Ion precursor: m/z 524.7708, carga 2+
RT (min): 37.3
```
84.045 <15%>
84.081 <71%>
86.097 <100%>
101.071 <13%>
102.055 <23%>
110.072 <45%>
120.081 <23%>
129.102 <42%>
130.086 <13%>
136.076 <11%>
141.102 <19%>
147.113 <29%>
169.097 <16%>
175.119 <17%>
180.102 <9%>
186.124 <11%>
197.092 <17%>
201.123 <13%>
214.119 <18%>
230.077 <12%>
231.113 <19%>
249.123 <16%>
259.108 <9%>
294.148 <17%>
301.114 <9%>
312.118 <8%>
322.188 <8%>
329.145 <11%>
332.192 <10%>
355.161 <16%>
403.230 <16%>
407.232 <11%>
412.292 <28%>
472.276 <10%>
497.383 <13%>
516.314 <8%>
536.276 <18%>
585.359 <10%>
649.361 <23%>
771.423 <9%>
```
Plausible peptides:
* VNDAIELM[Oxidation]K (prob. 0.99)
Calculated monoisotopic mass: 1047.5270 Da
Precursor error: +0.0 ppm
Backbone bonds with an ion: 7 of 8
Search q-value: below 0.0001
Neutral mass: 1047.527 Da
Order taken from the database: V1-N2
Assignments: imm(E-H2O) at 84.045 | imm(K-NH3) at 84.081 | imm(L/I) at 86.097 | imm(E) at 102.055 | y(1)-H2O at 129.102 | y(1)-NH3 at 130.086 | y(1) at 147.113 | a(2) at 186.124 | b(2)-NH3 at 197.092 | b(2) at 214.119 | y(2) at 294.148 | internal NDA at 301.114 | b(3)-NH3 at 312.118 | b(3) at 329.145 | y(3) at 407.232 | y(4)-CH4SO at 472.276 | y(4) at 536.276 | y(5)-CH4SO at 585.359 | y(5) at 649.361 | y(7)-CH4SO at 771.423

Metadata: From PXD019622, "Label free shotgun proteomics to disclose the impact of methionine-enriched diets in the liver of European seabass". The sample comes from Dicentrarchus labrax. Proteins were digested with trypsin. The peptides were measured on Q Exactive.